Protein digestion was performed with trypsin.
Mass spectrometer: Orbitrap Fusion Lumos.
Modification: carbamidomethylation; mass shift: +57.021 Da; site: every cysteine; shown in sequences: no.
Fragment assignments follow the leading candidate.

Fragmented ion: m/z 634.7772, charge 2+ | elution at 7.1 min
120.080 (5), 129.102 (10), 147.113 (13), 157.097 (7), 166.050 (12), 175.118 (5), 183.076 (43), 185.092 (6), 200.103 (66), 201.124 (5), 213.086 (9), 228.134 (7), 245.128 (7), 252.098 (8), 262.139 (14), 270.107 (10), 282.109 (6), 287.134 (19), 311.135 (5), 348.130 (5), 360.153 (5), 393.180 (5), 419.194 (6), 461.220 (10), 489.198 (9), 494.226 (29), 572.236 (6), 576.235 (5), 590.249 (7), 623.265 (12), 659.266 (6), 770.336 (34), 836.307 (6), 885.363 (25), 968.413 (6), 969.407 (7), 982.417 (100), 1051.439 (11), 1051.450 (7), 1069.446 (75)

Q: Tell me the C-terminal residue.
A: K, that is, lysine.

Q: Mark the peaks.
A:
m/z 147.113: y(1)+ +K
m/z 262.139: y(2)+ +D
m/z 393.180: y(3)+ +M
m/z 494.226: y(4)+ +T
m/z 623.265: y(5)+ +E
m/z 770.336: y(6)+ +F
m/z 885.363: y(7)+ +D
m/z 982.417: y(8)+ +P
m/z 1069.446: y(9)+ +S
m/z 200.103: b(2)+ +AQ
m/z 287.134: b(3)+ +S
m/z 129.102: y(1)-H2O+
m/z 1051.439: y(9)-H2O+
m/z 590.249: y(10)-H2O++
m/z 183.076: b(2)-NH3+
m/z 270.107: b(3)-NH3+
m/z 157.097: SP-CO internal
m/z 185.092: SP internal
m/z 213.086: PD internal
m/z 360.153: PDF internal
m/z 489.198: PDFE internal
m/z 120.080: immonium F

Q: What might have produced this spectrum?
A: AQSPDFETMDK - 0.99

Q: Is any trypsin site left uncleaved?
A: No.

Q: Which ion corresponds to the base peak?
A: The annotation at m/z 982.417 is y(8)+, which stands for the last 8 residues (PDFETMDK), charge 1+.

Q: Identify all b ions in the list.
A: b2 and b3.

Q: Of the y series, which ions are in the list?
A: y1, y2, y3, y4, y5, y6, y7, y8 and y9.